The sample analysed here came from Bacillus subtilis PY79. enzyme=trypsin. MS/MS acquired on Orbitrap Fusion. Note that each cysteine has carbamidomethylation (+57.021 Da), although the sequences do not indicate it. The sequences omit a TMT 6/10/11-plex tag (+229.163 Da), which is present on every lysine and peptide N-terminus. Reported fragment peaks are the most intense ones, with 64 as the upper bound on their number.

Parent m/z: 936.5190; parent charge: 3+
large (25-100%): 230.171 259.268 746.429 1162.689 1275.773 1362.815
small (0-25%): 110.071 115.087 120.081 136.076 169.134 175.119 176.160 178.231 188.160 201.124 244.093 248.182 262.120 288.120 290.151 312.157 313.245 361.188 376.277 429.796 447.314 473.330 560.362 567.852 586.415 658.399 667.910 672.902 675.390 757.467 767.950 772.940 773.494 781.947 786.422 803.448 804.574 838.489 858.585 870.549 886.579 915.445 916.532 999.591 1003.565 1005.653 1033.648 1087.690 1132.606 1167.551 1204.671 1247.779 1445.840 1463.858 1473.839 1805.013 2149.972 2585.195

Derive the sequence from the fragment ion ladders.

The neutral mass calculated from the precursor m/z 936.5190 and charge 3+ is 2806.535 Da.

y-ion ladder, read starting at the C-terminus, from H2O plus a proton (19.018):
y1 376.277: +357.259 = K(+229.16)
y2 473.330: +97.053 = P
y3 560.362: +87.032 = S
y4 675.390: +115.028 = D
y5 803.448: +128.058 = Q
y6 916.532: +113.084 = L/I
y7 1003.565: +87.033 = S
y8 1132.606: +129.041 = E
Subtracting the last y ion from MH+: 1674.94 = an unread stretch

The b series goes from the N-terminus, and its starting value is a proton (1.007):
b? 773.494: +772.487 = a gap that may be K(+229.16) + W, after taking off the terminal +229.16 (this step gives no order)
b? 886.579: +113.085 = L/I
b? 1033.648: +147.069 = F
b? 1162.689: +129.041 = E
b? 1275.773: +113.084 = L/I
b? 1362.815: +87.042 = S
b? 1805.013: +442.198 = an unread stretch

From b 1362.815, y 1132.606 and the neutral mass: 313.13 = an unread stretch

Combined: <772.487>LFELS<313.13>ESLQDSPK. These steps give only the mass of each gap. I and L are not distinguished.

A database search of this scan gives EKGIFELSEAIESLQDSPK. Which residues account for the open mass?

The gap of 772.487 is [TMT6plex]-EK[TMT6plex]G, calculated 772.485.
The gap of 313.13 is EAI, calculated 313.164.
Whole peptide: calculated 2806.557 Da, measured 2806.535.

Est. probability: 90%
Labelled peaks:
imm. F: 120.081
internal LS: 201.124
whole tag: 230.171
internal QD: 244.093
internal SEA: 288.120
y(1): 376.277
y(2): 473.330
y(3): 560.362
b(8)-H2O 2+: 672.902
y(4): 675.390
b(9) 2+: 746.429
b(10)-H2O 2+: 772.940
b(3): 773.494
b(10) 2+: 781.947
y(5)-NH3: 786.422
y(5): 803.448
b(11) 2+: 838.489
a(4): 858.585
b(4): 886.579
y(6): 916.532
y(7): 1003.565
a(5): 1005.653
b(5): 1033.648
y(8): 1132.606
b(6): 1162.689
a(7): 1247.779
b(7): 1275.773
b(8): 1362.815
b(9)-H2O: 1473.839
b(12): 1805.013